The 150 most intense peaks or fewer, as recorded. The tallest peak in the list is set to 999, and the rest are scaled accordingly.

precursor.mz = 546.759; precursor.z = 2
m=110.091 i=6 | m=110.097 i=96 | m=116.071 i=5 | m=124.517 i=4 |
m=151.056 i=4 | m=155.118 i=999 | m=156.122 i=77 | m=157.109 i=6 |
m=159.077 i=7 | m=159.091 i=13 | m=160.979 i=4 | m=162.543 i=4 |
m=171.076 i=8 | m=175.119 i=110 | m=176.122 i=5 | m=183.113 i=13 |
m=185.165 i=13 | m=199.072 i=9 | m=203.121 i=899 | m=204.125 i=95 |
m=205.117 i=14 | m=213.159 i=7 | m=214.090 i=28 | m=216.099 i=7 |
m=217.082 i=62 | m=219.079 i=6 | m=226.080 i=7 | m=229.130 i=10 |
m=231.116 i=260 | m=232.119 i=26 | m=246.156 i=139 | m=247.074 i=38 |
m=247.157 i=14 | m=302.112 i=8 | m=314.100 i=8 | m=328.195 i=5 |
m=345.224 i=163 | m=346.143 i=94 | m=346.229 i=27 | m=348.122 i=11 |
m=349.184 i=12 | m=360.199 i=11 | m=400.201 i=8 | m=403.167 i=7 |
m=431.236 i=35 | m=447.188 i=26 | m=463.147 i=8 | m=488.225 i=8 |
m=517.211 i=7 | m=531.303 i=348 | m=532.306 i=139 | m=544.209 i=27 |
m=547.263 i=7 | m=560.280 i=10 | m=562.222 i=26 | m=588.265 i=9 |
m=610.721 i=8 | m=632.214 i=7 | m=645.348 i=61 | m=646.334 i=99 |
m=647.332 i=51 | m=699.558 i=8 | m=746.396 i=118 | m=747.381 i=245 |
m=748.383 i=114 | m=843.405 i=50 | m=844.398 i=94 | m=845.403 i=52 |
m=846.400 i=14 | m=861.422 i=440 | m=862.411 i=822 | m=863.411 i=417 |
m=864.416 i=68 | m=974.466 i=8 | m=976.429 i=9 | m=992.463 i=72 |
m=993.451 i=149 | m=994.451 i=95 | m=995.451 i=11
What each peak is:
175.119 y1
246.156 y2
345.224 y3
531.303 y4
646.334 y5
747.381 y6
862.411 y7
993.451 y8
231.116 b2
346.143 b3
447.188 b4
562.222 b5
157.109 y1-H2O
229.130 y2-NH3
328.195 y3-NH3
844.398 y7-H2O
976.429 y8-NH3
488.225 y8-H2O^2+
544.209 b5-H2O
203.121 a2
199.072 int. DT-H2O
217.082 int. DT
219.079 int. MD-CO
247.074 int. MD
302.112 int. N[Deamidated]W
348.122 int. MDT
463.147 int. MDTN[Deamidated]
159.091 immonium W
176.122 y1 13C
204.125 a2 13C
232.119 b2 13C
247.157 y2 13C
346.229 y3 13C
532.306 y4 13C
647.332 y5 13C
748.383 y6 13C
845.403 y7-H2O 13C
846.400 y7-H2O 13C2
863.411 y7 13C
864.416 y7 13C2
994.451 y8 13C
995.451 y8 13C2
Possible peptides:
1. VMDTN[Deamidated]WVAR | confident
PTMs: deamidation on N5
Chemical formula: C47H73N13O15S
Explained intensity: 69%
Bond coverage: 8 of 8
Order taken from the database: none

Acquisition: Origin (species): Homo sapiens. The protein sample was treated with trypsin for digestion. Precursors were fragmented using HCD.